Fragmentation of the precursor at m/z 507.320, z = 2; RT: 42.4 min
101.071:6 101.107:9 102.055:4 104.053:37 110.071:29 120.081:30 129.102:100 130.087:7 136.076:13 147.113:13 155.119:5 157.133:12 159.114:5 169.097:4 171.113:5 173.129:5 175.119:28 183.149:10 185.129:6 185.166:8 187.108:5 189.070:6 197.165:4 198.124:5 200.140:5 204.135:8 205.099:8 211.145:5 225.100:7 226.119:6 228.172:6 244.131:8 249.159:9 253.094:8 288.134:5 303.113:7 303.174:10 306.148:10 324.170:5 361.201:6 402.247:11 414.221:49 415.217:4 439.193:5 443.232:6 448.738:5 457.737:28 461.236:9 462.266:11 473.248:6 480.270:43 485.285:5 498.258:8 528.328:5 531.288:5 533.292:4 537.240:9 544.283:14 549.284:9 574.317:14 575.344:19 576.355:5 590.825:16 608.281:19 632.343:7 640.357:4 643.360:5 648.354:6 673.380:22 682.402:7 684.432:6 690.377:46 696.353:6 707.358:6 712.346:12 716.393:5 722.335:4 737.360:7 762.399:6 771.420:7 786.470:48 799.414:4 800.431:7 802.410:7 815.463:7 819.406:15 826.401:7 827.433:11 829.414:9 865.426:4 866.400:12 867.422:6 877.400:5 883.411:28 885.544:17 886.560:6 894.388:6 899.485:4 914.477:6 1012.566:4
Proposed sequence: KVLVIEQGK
Conf.: fairly high, 90%
Mods: none
Formula: C46H84N12O13
Calculated mass: 1012.6281 Da
Intensity explained: 24%
Bond coverage: 7 of 8
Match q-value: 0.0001
Neutral mass: 1012.625 Da
Order not fixed by the main ion series: E6-Q7
Marked peaks:
ion	m/z
y(1)	147.113
y(2)	204.135
y(4)	461.236
y(5)	574.317
y(6)	673.380
y(7)	786.470
y(8)	885.544
b(2)	228.172
y(1)-H2O	129.102
y(1)-NH3	130.087
y(2)-NH3	187.108
y(4)-H2O	443.232
b(2)-NH3	211.145
a(1)	101.107
Imm-Q	101.071
Imm-E	102.055
Probable co-eluting peptide: MGNYM(+15.99)VQR [z=2] - y(1) 175.119, b(2) 189.070, b(3) 303.113, y(3) 402.247, y(4) 549.284, y(5) 712.346, y(7) 883.411

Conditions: Proteins were digested with trypsin. The fragmentation method was HCD, and the measurements were made on Orbitrap Exploris 480.